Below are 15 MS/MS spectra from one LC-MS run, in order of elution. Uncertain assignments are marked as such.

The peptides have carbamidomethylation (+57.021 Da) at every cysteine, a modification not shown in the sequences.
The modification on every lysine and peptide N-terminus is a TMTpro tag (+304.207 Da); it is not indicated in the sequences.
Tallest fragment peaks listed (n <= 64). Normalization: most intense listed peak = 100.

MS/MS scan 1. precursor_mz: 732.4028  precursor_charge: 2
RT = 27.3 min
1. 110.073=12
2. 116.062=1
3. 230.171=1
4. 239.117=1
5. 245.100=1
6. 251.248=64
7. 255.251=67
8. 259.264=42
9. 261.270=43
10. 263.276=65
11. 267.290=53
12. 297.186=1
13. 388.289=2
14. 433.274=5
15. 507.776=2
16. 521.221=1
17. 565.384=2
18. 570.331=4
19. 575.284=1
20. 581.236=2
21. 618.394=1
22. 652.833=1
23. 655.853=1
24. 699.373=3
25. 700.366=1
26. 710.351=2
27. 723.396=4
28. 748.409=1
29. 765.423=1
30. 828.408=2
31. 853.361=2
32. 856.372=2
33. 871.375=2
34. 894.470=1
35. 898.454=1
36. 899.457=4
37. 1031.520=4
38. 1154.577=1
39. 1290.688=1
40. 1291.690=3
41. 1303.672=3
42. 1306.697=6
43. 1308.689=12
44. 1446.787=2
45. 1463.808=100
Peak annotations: 894.470 y5, 433.274 b1, 570.331 b2, 699.373 b3, 828.408 b4, 899.457 b5, 748.409 y4-NH3, 723.396 precursor-H2O++, 1463.808 precursor, 110.073 imm(H)
Best match: QHEEANK [90%]
Modifications: only the fixed ones
Molecular formula: C50[13C]14H104N14[15N]4O20
Monoisotopic mass: 1462.8025 Da
Precursor error: -7.8 ppm
Cleavages seen: 5 of 6
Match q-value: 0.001

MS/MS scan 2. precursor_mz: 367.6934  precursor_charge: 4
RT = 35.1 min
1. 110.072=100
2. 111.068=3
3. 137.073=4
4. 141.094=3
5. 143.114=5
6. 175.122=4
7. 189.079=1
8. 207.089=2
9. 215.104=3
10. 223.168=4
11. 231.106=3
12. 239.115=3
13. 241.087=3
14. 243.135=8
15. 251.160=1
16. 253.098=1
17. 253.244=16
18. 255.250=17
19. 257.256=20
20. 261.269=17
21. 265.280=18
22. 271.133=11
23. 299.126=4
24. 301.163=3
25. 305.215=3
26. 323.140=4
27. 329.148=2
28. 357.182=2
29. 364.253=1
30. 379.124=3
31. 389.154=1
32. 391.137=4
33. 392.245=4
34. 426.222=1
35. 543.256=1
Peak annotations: 175.122 y1, 426.222 y3, 392.245 b1, 364.253 a1, 110.072 imm(H), 305.215 tag ion
Best match: SHGIDLDHNR [85%]
Modifications: only the fixed ones
Molecular formula: C55[13C]7H99N19[15N]2O20
Monoisotopic mass: 1466.7551 Da
Precursor error: -7.2 ppm
Cleavages seen: 3 of 9
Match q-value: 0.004

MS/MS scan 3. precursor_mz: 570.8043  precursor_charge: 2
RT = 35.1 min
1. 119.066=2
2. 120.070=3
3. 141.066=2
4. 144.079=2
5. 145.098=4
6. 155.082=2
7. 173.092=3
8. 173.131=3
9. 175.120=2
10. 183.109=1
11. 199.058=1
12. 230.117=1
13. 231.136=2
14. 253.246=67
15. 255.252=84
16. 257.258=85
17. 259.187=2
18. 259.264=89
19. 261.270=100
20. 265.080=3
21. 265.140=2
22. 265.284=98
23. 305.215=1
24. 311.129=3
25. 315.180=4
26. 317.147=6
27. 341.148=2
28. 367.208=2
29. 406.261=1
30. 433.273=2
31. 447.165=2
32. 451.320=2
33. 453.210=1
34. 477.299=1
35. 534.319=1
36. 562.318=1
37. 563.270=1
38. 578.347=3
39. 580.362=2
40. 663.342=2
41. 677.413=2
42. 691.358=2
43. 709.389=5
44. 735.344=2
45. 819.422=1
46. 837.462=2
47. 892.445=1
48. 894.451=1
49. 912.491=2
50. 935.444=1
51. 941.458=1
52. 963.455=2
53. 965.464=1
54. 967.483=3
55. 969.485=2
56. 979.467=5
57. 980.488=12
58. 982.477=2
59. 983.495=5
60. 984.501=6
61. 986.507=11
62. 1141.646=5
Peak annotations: 175.120 y1, 563.270 y4, 735.344 y6, 406.261 b1, 477.299 b2, 578.347 b3, 677.413 b4, 837.462 b5, 447.165 y3-NH3, 819.422 b5-H2O, 305.215 tag ion
Best match: TATVCER [90%]
Modifications: only the fixed ones
Molecular formula: C40[13C]7H82N12[15N]2O16S
Monoisotopic mass: 1139.5929 Da
Precursor error: +1.0 ppm
Cleavages seen: 6 of 6
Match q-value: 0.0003

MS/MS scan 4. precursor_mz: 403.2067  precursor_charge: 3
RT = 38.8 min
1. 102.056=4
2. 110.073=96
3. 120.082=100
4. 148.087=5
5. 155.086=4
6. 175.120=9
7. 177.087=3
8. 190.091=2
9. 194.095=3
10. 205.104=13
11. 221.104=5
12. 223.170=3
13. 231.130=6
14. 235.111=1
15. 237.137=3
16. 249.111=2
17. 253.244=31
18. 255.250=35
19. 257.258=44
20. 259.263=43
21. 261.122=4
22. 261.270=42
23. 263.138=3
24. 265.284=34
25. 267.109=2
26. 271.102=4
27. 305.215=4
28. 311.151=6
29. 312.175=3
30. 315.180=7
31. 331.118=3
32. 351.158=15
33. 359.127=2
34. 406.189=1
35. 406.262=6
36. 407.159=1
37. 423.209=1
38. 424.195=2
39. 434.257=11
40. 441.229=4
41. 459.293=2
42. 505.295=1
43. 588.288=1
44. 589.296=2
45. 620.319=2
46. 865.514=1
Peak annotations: 175.120 y1, 312.175 y2, 441.229 y3, 588.288 y4, 235.111 y5+++, 434.257 b1, 505.295 b2, 620.319 b3, 423.209 y3-H2O, 424.195 y3-NH3, 406.262 a1, 267.109 int. EH, 102.056 imm(E), 110.073 imm(H), 120.082 imm(F), 305.215 tag ion
Best match: EADFEHR [99%]
Modifications: only the fixed ones
Molecular formula: C46[13C]7H79N13[15N]2O17
Monoisotopic mass: 1206.5954 Da
Precursor error: +2.4 ppm
Cleavages seen: 6 of 6
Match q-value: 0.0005

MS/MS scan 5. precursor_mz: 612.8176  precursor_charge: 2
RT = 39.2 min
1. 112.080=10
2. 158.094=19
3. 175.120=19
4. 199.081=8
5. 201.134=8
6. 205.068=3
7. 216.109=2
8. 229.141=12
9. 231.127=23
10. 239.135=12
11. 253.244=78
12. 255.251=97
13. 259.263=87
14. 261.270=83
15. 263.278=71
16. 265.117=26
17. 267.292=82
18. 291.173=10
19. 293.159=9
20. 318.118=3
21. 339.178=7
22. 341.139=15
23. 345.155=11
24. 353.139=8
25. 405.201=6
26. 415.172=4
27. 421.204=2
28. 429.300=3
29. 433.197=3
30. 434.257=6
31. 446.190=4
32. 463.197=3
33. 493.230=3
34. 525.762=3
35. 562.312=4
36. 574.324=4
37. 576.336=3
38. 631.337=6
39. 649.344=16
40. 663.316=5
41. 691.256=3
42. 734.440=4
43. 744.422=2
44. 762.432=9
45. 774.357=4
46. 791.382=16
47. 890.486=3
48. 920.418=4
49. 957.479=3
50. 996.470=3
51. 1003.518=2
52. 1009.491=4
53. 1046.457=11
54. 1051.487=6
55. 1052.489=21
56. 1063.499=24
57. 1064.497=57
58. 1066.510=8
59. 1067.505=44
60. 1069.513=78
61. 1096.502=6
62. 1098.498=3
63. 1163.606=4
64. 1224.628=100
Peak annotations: 175.120 y1, 663.316 y5, 791.382 y6, 434.257 b1, 562.312 b2, 649.344 b3, 762.432 b4, 890.486 b5, 158.094 y1-NH3, 318.118 y2-NH3, 446.190 y3-NH3, 774.357 y6-NH3, 631.337 b3-H2O, 744.422 b4-H2O, 734.440 a4, 1224.628 precursor
Best match: EQSLQCR [90%]
Modifications: only the fixed ones
Molecular formula: C43[13C]7H86N14[15N]2O17S
Monoisotopic mass: 1223.6253 Da
Precursor error: -3.8 ppm
Cleavages seen: 6 of 6
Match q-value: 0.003

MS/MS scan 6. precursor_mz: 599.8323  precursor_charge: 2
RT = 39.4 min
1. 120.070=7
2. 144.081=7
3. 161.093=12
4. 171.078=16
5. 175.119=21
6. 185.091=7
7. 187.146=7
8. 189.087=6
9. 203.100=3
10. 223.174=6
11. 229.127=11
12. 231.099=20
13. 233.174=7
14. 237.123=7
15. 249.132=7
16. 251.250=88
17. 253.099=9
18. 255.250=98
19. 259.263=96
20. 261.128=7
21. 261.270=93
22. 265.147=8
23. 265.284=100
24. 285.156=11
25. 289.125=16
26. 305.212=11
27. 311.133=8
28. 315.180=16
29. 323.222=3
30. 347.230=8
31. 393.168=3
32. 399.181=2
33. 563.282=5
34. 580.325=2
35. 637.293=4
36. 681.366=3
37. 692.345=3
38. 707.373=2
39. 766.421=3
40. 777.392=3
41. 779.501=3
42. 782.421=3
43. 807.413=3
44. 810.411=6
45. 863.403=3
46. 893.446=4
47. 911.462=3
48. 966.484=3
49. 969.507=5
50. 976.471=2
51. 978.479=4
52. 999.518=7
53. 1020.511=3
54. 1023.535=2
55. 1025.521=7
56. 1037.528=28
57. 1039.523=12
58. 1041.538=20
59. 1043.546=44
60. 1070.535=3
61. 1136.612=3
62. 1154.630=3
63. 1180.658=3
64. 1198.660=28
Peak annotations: 175.119 y1, 807.413 y7, 580.325 b3, 681.366 b4, 810.411 b5, 911.462 b6, 893.446 b6-H2O, 782.421 a5, 1198.660 precursor, 305.212 tag ion
Best match: STSTETLR [90%]
Modifications: only the fixed ones
Molecular formula: C43[13C]7H88N12[15N]2O19
Monoisotopic mass: 1197.6526 Da
Precursor error: -2.1 ppm
Cleavages seen: 6 of 7
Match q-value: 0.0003

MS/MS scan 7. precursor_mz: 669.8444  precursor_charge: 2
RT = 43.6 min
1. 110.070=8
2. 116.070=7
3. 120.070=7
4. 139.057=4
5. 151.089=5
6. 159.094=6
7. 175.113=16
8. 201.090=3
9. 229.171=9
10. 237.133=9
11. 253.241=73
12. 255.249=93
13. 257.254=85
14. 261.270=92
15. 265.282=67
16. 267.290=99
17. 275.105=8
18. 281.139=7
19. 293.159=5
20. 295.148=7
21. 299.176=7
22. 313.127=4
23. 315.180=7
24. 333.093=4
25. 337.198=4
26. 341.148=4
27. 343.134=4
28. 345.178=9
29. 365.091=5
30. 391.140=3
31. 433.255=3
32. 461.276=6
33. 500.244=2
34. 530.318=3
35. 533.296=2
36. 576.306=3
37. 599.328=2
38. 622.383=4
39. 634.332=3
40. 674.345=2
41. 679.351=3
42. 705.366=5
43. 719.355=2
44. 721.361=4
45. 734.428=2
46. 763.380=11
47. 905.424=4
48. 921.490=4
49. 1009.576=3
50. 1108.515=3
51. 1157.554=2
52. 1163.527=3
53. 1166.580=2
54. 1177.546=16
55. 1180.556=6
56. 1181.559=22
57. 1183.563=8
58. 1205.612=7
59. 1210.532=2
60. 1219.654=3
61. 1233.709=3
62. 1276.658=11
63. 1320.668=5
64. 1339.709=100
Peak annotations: 576.306 y5, 905.424 y8, 634.332 b3, 763.380 b4
Best match: EAEEISSNR [90%]
Modifications: only the fixed ones
Molecular formula: C48[13C]7H92N14[15N]2O22
Monoisotopic mass: 1337.6748 Da
Precursor error: -0.4 ppm
Cleavages seen: 3 of 8
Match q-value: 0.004

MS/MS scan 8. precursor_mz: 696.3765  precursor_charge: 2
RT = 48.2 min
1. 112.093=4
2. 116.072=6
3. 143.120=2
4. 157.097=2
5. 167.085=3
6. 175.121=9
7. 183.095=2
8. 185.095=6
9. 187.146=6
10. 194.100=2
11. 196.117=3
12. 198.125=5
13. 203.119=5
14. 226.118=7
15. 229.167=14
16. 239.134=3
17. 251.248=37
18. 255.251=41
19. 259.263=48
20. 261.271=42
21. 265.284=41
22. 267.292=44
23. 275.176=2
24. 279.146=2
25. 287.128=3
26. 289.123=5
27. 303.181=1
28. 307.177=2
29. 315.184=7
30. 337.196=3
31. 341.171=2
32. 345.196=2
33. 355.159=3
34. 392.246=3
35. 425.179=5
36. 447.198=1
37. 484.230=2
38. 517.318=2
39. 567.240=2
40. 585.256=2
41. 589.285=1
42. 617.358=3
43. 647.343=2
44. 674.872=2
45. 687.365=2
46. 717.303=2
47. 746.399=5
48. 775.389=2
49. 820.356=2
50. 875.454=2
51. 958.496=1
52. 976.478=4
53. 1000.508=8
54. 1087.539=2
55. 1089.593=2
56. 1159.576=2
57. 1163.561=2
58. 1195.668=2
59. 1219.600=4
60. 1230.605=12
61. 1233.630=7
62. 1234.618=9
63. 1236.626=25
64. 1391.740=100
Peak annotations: 175.121 y1, 303.181 y2, 517.318 y4, 775.389 y6, 1000.508 y8, 392.246 b1, 617.358 b3, 746.399 b4, 875.454 b5, 976.478 b6, 1089.593 b7, 958.496 b6-H2O, 687.365 precursor-H2O++, 1391.740 precursor
Best match: SPQEETLQR [90%]
Modifications: only the fixed ones
Molecular formula: C52[13C]7H99N15[15N]2O21
Monoisotopic mass: 1390.7377 Da
Precursor error: +0.5 ppm
Cleavages seen: 7 of 8
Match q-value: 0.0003
From protein: Rho guanine nucleotide exchange factor 2 (Arhgef2, G3HGA3)

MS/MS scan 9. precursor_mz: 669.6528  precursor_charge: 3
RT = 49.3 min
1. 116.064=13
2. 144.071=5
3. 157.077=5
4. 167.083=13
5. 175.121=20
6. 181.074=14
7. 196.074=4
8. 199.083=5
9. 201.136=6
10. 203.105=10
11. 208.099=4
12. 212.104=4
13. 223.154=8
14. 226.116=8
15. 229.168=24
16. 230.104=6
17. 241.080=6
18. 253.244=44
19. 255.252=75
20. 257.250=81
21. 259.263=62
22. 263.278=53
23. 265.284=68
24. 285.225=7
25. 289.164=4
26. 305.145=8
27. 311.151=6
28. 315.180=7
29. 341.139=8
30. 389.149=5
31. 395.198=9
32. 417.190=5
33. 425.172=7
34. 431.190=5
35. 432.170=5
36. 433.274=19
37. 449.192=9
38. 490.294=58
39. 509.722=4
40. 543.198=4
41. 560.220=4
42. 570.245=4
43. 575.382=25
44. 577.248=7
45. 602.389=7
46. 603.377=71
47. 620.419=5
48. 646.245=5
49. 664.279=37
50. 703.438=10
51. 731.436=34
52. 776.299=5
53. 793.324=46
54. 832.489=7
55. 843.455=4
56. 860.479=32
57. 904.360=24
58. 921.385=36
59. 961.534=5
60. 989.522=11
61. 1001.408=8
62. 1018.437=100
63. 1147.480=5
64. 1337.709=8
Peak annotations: 175.121 y1, 289.164 y2, 449.192 y3, 577.248 y4, 664.279 y5, 793.324 y6, 921.385 y7, 1018.437 y8, 509.722 y8++, 1147.480 y9, 433.274 b1, 490.294 b2, 603.377 b3, 731.436 b4, 860.479 b5, 989.522 b6, 432.170 y3-NH3, 560.220 y4-NH3, 776.299 y6-NH3, 904.360 y7-NH3, 1001.408 y8-NH3, 843.455 b5-NH3, 575.382 a3, 703.438 a4, 832.489 a5
Best match: QGLQEEPQESQCNR [99%]
Modifications: only the fixed ones
Molecular formula: C74[13C]7H132N24[15N]2O31S
Monoisotopic mass: 2005.9448 Da
Precursor error: -4.1 ppm
Cleavages seen: 13 of 13
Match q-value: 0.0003
From protein: Retinoic acid receptor responder protein 2 (Rarres2, A0A8C2LYC6)

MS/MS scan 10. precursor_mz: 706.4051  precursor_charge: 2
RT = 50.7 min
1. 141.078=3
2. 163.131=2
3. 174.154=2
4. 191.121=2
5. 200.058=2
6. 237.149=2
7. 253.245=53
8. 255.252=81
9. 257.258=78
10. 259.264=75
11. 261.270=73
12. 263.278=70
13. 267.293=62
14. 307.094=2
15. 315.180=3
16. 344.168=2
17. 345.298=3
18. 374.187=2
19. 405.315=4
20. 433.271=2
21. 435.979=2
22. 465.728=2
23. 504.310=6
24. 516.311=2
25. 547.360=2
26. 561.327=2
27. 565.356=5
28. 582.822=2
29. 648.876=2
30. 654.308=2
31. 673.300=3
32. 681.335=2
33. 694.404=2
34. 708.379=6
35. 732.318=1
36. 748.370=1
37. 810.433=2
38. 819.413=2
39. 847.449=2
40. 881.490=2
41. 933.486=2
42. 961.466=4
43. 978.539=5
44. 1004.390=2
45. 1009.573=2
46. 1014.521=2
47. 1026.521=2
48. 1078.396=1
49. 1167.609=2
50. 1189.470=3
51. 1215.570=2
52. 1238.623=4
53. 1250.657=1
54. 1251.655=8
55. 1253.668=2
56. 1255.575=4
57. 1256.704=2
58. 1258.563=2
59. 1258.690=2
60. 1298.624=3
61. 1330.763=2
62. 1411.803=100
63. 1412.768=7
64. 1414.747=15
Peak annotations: 565.356 y2, 694.404 y3, 433.271 b1, 504.310 b2, 847.449 b5, 1411.803 precursor
Best match: QAVDENK [85%]
Modifications: only the fixed ones
Molecular formula: C48[13C]14H104N12[15N]4O20
Monoisotopic mass: 1410.7964 Da
Precursor error: -0.5 ppm
Cleavages seen: 4 of 6
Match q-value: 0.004
From protein: Nephrocystin-1 (Nphp1, A0A3L7HEH3)

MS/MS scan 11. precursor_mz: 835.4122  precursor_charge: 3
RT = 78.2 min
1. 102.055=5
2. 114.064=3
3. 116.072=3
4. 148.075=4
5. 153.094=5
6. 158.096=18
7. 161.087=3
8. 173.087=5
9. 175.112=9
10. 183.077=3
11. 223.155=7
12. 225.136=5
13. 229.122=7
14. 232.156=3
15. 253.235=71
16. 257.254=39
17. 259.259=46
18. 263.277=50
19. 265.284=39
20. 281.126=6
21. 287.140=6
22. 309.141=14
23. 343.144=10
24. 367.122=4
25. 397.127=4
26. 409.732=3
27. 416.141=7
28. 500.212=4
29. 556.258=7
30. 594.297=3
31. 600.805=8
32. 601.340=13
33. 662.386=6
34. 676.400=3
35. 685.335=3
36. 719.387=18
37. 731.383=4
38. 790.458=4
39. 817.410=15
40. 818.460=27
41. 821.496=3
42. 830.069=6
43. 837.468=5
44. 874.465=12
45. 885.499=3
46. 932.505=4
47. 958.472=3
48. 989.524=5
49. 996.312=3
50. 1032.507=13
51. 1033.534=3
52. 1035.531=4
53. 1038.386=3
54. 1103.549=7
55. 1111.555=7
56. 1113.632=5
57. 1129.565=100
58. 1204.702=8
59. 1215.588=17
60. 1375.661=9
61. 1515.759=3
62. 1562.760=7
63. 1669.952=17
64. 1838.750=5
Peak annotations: 601.340 y7, 817.410 y9, 1032.507 y12, 1129.565 y13, 600.805 y14++, 719.387 b4, 818.460 b5, 932.505 b7, 989.524 b8, 1375.661 b12, 958.472 y11-NH3, 1111.555 y13-H2O, 1215.588 b10-H2O, 790.458 a5, 102.055 imm(E)
Best match: VEEGVGGGDEAAPGTGSEAGAVAGR [90%]
Modifications: only the fixed ones
Molecular formula: C96[13C]7H167N29[15N]2O41
Monoisotopic mass: 2503.2111 Da
Precursor error: +1.5 ppm
Cleavages seen: 9 of 24
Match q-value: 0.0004
From protein: TBC1 domain family member 2B (Tbc1d2b, A0A8C2MI54)

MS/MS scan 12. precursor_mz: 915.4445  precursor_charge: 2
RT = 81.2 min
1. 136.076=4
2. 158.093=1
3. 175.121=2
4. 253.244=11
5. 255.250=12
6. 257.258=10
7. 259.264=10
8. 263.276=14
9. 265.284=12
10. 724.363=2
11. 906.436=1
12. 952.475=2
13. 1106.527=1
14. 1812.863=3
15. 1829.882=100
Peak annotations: 175.121 y1, 724.363 y6, 952.475 y8, 1106.527 b8, 158.093 y1-NH3, 906.436 precursor-H2O++, 1829.882 precursor, 136.076 imm(Y)
Best match: NGSEADIDEGLYSR [60%]

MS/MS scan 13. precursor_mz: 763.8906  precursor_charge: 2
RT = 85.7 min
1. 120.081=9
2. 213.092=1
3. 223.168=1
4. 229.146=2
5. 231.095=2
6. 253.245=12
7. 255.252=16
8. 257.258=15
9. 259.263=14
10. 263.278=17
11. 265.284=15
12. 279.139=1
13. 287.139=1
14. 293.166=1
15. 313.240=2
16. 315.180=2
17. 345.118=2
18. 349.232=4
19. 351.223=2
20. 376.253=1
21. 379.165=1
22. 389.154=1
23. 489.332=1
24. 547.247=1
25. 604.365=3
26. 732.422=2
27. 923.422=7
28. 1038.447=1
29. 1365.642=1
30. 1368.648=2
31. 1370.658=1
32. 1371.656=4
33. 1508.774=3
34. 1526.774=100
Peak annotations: 547.247 y4, 923.422 y8, 1038.447 y9, 376.253 b1, 489.332 b2, 604.365 b3, 732.422 b5, 1526.774 precursor, 120.081 imm(F)
Best match: ALDGAFTEENR [90%]
Modifications: only the fixed ones
Molecular formula: C59[13C]7H104N16[15N]2O23
Monoisotopic mass: 1525.7697 Da
Precursor error: -2.0 ppm
Cleavages seen: 5 of 10
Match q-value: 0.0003
From protein: Talin 1 (Tln1, A0A8C2QN44)

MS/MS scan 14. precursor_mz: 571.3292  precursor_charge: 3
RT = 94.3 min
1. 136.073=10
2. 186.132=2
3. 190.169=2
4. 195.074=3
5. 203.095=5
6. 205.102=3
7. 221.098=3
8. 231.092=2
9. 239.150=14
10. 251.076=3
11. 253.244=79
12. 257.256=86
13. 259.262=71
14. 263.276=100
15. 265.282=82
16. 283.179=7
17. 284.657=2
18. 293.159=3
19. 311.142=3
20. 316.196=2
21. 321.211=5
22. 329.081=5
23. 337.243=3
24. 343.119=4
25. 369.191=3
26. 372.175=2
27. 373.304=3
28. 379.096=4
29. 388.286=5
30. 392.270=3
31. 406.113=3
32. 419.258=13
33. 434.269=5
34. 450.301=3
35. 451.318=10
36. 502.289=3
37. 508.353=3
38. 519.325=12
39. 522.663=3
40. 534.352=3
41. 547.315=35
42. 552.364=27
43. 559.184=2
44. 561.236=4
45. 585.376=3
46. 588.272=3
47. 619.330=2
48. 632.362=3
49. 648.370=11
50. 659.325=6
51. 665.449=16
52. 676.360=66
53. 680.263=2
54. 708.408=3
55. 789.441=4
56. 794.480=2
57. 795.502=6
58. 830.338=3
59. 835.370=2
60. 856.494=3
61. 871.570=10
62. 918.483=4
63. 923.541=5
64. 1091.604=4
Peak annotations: 451.318 y1, 552.364 y2, 665.449 y3, 794.480 y4, 923.541 y5, 419.258 b1, 547.315 b2, 676.360 b3, 789.441 b4, 918.483 b5, 534.352 y2-H2O, 659.325 b3-NH3, 519.325 a2, 648.370 a3, 372.175 int. EIE
Best match: NQEIEELTK [99%]
Modifications: only the fixed ones
Molecular formula: C62[13C]14H128N14[15N]4O25
Monoisotopic mass: 1710.9649 Da
Precursor error: +0.5 ppm
Cleavages seen: 8 of 8
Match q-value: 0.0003
From protein: Transforming, acidic coiled-coil containing protein 1 (Tacc1, A0A8C2LAP1)

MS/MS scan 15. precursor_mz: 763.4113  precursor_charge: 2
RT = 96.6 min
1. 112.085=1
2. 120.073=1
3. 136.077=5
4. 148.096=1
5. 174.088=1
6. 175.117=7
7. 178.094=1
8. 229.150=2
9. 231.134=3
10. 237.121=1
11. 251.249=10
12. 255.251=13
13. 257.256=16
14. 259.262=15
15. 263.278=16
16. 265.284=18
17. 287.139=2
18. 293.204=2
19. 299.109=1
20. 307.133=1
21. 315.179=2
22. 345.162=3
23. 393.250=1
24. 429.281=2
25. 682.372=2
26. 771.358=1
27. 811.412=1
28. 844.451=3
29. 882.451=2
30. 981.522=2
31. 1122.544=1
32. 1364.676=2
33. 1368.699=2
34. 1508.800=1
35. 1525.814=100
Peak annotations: 175.117 y1, 844.451 y7, 1122.544 y9, 682.372 b3, 811.412 b4, 882.451 b5, 981.522 b6, 287.139 y2-NH3, 1525.814 precursor, 136.077 imm(Y)
Best match: VYDEAVQLER [90%]
Modifications: only the fixed ones
Molecular formula: C61[13C]7H109N15[15N]2O22
Monoisotopic mass: 1524.8109 Da
Precursor error: -1.8 ppm
Cleavages seen: 6 of 9
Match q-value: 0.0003

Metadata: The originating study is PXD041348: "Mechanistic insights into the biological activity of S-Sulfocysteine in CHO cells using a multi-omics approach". The sample originates from Cricetulus griseus. The sample: run type: fraction series; strain: CHO-K1 GS; material: cells; extract: tryptic peptides, high pH reversed-phase fraction; fraction: fraction 1. The peptides come from proteins digested with trypsin. The mass spectrometer used for acquisition was timsTOF Pro.